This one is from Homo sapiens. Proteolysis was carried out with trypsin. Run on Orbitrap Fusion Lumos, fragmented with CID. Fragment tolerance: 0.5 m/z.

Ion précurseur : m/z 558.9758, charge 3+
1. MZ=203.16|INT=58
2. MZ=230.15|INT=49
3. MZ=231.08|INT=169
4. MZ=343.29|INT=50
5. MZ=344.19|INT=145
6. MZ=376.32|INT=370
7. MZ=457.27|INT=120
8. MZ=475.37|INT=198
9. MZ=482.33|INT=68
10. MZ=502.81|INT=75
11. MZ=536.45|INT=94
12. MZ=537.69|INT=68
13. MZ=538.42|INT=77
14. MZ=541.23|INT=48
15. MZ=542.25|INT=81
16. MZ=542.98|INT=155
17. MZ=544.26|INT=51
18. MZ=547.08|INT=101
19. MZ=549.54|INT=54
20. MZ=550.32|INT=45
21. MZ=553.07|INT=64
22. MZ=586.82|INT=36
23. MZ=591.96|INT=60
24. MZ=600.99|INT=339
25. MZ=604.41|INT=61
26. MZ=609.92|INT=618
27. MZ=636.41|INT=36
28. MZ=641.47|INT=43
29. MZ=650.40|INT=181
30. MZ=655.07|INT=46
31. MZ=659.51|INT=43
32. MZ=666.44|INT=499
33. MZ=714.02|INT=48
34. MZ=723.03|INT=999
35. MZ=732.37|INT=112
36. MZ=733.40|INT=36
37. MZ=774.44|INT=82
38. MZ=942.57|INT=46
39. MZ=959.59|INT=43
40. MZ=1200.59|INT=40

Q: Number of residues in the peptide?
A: Residue count: 12.

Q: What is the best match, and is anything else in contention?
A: TELLVDRDEEVK[+229.1629]
Confidence in the match: near certain, 99%

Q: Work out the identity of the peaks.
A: 203.16 [a2], 231.08 [b2], 344.19 [b3], 376.32 [y1], 457.27 [b4], 475.37 [y2], 482.33 [y10+++], 502.81 [y6++], 536.45 [b9++], 538.42 [b5-H2O], 553.07 [prec-H2O+++], 591.96 [b10-H2O++], 600.99 [b10++], 604.41 [y3], 609.92 [y8++], 641.47 [b11-H2O++], 650.40 [b11++], 666.44 [y9++], 714.02 [y10-H2O++], 723.03 [y10++], 942.57 [b8], 1200.59 [b10]

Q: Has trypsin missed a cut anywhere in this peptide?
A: 1 left uncut: after R7.

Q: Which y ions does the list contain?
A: y1, y2, y3, y6, y8, y9 and y10.

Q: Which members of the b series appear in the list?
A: b2, b3, b4, b8, b9, b10 and b11.